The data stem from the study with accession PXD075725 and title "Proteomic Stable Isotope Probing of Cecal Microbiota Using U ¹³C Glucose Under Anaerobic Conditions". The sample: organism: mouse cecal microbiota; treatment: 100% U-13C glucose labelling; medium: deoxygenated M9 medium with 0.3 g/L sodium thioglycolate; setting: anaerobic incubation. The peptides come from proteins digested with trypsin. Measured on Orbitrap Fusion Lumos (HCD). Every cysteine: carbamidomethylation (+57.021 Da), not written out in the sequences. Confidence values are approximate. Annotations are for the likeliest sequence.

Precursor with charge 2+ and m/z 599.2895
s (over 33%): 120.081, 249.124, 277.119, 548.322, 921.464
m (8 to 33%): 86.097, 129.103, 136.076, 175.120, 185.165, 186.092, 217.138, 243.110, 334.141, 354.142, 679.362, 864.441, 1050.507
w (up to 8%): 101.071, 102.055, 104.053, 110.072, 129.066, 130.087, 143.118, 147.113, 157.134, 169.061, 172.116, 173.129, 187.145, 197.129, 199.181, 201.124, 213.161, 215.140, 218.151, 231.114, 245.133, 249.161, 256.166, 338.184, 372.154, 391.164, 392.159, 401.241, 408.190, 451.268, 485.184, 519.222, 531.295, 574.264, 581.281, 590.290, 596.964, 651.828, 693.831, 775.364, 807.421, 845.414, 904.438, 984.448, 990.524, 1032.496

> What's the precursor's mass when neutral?
1196.564 Da, the result of (m/z minus 1.00728) times 2.

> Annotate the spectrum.
y1 +R: 175.120
y2 +Y: 338.184
y3 +L: 451.268
y4 +P: 548.322
y5 +M: 679.362
y6 +Q: 807.421
y7 +G: 864.441
y8 +G: 921.464
y9 +E: 1050.507
b2 +FE: 277.119
b3 +G: 334.141
b4 +G: 391.164
b5 +Q: 519.222
y4-NH3: 531.295
y8-NH3: 904.438
y9-H2O: 1032.496
a2: 249.124
prec-H2O^2+: 590.290
internal GGQ: 243.110
internal EGGQ: 372.154
imm. L/I: 86.097
imm. Q: 101.071
imm. E: 102.055
imm. M: 104.053
imm. F: 120.081
imm. Y: 136.076

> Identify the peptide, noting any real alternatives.
FEGGQMPLYR
P(correct): 99%
Other candidates: -

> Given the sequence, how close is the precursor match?
The expected m/z is 599.2897, making the error -0.3 ppm.

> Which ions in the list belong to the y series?
y1, y2, y3, y4, y5, y6, y7, y8 and y9.